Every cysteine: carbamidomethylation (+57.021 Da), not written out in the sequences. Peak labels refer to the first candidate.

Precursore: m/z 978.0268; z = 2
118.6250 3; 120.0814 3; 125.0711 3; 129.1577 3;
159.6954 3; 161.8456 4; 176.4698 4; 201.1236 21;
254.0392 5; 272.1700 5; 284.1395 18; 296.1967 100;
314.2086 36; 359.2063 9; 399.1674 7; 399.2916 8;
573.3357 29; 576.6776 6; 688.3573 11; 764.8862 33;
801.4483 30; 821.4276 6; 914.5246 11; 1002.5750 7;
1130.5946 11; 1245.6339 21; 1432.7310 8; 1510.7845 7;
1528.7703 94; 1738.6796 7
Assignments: y2 +PR at 272.1700, y3 +S at 359.2063, y5 +TL at 573.3357, y6 +D at 688.3573, y7 +L at 801.4483, y8 +I at 914.5246, y10 +ES at 1130.5946, y11 +D at 1245.6339, y13 +PW at 1528.7703, y13^2 at 764.8862, y14^2 +L at 821.4276, b2 +LS at 201.1236, b3 +I at 314.2086, b3-18 at 296.1967, internal PW at 284.1395, internal PWD at 399.1674
First choice: LSILPWDESILDTLSPR
Confidence in the match: 0.99
Modifications: none; Error: -1.1 ppm; Explained intensity: 86%; From protein: 1-acylglycerol-3-phosphate O-acyltransferase PNPLA3 (PNPLA3, Q9NST1); Observed mass: 1954.039 Da; Stretches of unproven order: L1-S2, P5-W6, E8-S9, T13-L14, P16-R17

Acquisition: Species of origin: Homo sapiens. Peptides were produced with trypsin as the protease. MS/MS fragmentation: HCD.